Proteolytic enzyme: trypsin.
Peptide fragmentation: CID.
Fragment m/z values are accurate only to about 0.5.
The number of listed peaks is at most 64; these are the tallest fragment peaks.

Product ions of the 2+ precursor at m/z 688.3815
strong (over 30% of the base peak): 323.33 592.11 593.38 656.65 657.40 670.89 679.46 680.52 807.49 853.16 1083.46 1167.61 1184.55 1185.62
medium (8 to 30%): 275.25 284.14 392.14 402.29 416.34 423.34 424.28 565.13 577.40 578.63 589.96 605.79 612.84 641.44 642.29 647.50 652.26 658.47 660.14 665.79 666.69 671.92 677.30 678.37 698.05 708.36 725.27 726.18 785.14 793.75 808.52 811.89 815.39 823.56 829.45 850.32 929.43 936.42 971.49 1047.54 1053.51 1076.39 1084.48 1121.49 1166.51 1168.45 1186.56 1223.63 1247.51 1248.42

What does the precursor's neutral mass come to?
Applying (m/z − 1.00728) × 2 yields 1374.748 Da.

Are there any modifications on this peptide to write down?
Reportable modification: yes; a heavy SILAC label on K2, oxidation on M4 and a heavy SILAC label on K12.

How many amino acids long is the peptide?
Residue count: 12.

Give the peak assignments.
323.33 (y3 +GLK(+6.02)) | 565.13 (y5 +LE) | 678.37 (y6 +I) | 807.49 (y7 +E) | 936.42 (y8 +E) | 1083.46 (y9 +M(+15.99)) | 1184.55 (y10 +T) | 1053.51 (b9) | 1223.63 (b11 +GL) | 1166.51 (y10-H2O) | 275.25 (b3-H2O) | 679.46 (precursor-H2O(2+)) | 808.52 (y7 isotope) | 1084.48 (y9 isotope) | 1185.62 (y10 isotope)

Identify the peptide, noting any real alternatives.
GK(+6.02)TM(+15.99)EEILEGLK(+6.02) 99%

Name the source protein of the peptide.
Serine protease inhibitor A3K (Serpina3k, P07759), residues 92 to 103.

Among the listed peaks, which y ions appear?
y3, y5, y6, y7, y8, y9 and y10.